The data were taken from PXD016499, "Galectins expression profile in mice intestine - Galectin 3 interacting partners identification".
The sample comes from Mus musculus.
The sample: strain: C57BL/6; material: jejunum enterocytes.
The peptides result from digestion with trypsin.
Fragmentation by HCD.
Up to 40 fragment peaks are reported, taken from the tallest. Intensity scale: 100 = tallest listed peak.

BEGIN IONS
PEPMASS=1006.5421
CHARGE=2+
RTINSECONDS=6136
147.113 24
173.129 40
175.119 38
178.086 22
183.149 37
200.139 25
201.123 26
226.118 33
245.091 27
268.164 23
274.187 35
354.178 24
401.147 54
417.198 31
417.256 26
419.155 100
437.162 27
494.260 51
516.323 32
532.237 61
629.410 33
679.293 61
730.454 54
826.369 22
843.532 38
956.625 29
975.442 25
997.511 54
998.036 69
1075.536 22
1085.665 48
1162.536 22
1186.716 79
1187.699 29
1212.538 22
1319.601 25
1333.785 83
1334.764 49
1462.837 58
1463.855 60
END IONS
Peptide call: [Acetyl]-YGSSLEFTELLTLVNRK 90%
Precursor error: +3.5 ppm; Cleavages seen: 12 of 16; Protein's organism: Mus musculus; Stretches of unproven order: Y1-S4, N15-R16
Assigned peaks: 419.155 is b4-H2O+, 1333.785 is y11+, 1186.716 is y10+, 998.036 is precursor-NH3++, 679.293 is b6+, 532.237 is b5-H2O+, 1462.837 is y12+, 730.454 is y6+, 1085.665 is y9+, 173.129 is internal-SL-CO, 843.532 is y7+, 629.410 is y5+, 516.323 is y4+, 417.198 is internal-SSLE, 956.625 is y8+, 437.162 is b4+, 245.091 is b2-H2O+, 417.256 is y3+, 201.123 is internal-SL, 147.113 is y1+, 826.369 is b7+, 178.086 is a1+